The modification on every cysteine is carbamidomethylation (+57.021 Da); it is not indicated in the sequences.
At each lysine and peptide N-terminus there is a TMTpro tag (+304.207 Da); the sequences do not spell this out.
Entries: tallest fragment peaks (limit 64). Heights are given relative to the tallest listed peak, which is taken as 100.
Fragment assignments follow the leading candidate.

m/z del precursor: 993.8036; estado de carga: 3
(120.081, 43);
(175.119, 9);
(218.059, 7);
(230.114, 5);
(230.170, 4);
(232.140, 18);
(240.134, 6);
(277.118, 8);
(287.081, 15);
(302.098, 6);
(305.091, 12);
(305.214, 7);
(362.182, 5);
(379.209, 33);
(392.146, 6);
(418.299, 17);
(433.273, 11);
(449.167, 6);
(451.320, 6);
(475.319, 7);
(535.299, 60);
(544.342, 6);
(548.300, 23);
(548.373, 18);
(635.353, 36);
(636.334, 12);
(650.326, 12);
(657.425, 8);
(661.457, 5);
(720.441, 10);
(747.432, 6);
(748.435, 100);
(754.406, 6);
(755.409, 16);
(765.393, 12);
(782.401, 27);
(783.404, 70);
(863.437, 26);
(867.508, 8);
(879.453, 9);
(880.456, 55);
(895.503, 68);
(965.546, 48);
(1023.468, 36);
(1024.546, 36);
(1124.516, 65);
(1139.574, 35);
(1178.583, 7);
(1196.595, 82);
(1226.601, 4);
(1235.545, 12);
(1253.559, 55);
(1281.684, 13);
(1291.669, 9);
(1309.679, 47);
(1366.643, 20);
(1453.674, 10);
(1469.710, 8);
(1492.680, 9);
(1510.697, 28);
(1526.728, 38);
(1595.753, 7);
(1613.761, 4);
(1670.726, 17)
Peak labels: 120.08 [F immonium], 175.12 [y1], 218.06 [internal GC], 232.14 [y2], 277.12 [internal FE], 287.08 [internal CGS-H2O], 302.10 [internal EDG], 305.09 [internal CGS], 305.21 [tag ion], 362.18 [y3-NH3], 379.21 [y3], 392.15 [internal FED], 418.30 [b1], 449.17 [internal FEDG], 475.32 [b2], 535.30 [y5], 635.35 [b3], 650.33 [y6], 720.44 [a4], 748.44 [b4], 863.44 [y8], 867.51 [a5], 895.50 [b5], 1023.47 [y9], 1024.55 [b6], 1124.52 [y10], 1139.57 [b7], 1178.58 [b8-H2O], 1196.60 [b8], 1235.55 [y11-H2O], 1253.56 [y11], 1281.68 [a9], 1291.67 [b9-H2O], 1309.68 [b9], 1366.64 [y12], 1453.67 [y13], 1469.71 [b10], 1492.68 [y14-H2O], 1510.70 [y14], 1526.73 [b11], 1595.75 [b12-H2O], 1613.76 [b12], 1670.73 [y15]
Sequences that fit:
1) LGCLFEDGLCGSLETCVNDGVFGR | 99%
Error: -0.2 ppm
From protein: Receptor-type tyrosine-protein phosphatase N2 (Ptprn2, Q63475)
Position in protein: 36-59
Species: Rattus norvegicus
Precursor neutral mass: 2978.389 Da

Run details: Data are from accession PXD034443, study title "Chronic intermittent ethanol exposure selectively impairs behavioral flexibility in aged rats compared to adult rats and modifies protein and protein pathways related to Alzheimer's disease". The sample comes from Rattus norvegicus. Conditions of this sample: material: hippocampus; time: aged (70 weeks old at start); tmt mix: ethanol gavage and water gavage rats; fraction: 3. The digesting enzyme was trypsin. Mass spectrometer used: Q Exactive HF.